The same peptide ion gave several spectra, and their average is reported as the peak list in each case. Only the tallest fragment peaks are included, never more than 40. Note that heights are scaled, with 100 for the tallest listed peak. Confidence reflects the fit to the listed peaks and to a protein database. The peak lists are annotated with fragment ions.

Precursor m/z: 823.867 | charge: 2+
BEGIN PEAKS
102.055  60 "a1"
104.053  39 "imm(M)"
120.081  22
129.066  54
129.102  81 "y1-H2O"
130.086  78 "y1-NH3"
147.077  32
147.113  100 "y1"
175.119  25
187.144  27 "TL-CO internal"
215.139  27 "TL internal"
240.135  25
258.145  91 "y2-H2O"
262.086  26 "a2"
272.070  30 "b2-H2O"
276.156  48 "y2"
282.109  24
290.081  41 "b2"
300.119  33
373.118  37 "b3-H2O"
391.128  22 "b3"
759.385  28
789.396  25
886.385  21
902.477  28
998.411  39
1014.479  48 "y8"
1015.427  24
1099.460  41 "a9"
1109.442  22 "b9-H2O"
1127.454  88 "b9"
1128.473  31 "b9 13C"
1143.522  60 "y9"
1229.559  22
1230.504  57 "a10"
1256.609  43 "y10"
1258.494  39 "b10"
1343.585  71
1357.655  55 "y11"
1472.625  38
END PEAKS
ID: EC(cam)TLETLEEMLEK with a sodium ion in place of a proton (+21.982 Da) (unlocalised) (confidence 99%)
Species: Escherichia coli

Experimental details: Organism of origin: Escherichia coli. The method of fragmentation was HCD.